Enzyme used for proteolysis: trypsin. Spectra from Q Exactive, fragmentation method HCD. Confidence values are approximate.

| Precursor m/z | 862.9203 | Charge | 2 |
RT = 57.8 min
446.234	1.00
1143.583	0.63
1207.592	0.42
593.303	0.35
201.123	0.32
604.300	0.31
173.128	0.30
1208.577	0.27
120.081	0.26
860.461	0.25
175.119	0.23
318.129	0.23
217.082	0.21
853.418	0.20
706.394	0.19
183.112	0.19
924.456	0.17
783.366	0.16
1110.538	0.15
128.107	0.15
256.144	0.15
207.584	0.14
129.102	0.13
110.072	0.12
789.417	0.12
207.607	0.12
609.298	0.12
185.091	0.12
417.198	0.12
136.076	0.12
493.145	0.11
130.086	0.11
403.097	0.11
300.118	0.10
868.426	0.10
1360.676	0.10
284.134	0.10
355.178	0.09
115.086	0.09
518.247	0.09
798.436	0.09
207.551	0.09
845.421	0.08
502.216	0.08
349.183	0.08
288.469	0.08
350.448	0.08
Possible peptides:
  VTTDTPWAM(ox)LFPSSR (prob. 99%)
Precursor error: +1.2 ppm; Explained intensity: 63%; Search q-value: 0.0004; Measured neutral mass: 1723.826 Da; Order taken from the database: V1-T2, T3-D4
Annotated peaks: 120.081 = imm(F), 173.128 = a2, 175.119 = y1, 183.112 = b2-H2O, 185.091 = internal PS, 201.123 = b2, 217.082 = internal TD, 300.118 = internal TTD-H2O, 318.129 = internal TTD, 349.183 = y3, 355.178 = internal PWA, 417.198 = b4, 446.234 = y4, 518.247 = b5, 593.303 = y5, 604.300 = y10^2, 706.394 = y6, 783.366 = b7-H2O, 853.418 = y7, 860.461 = y8-CH4SO, 924.456 = y8, 1110.538 = y9, 1207.592 = y10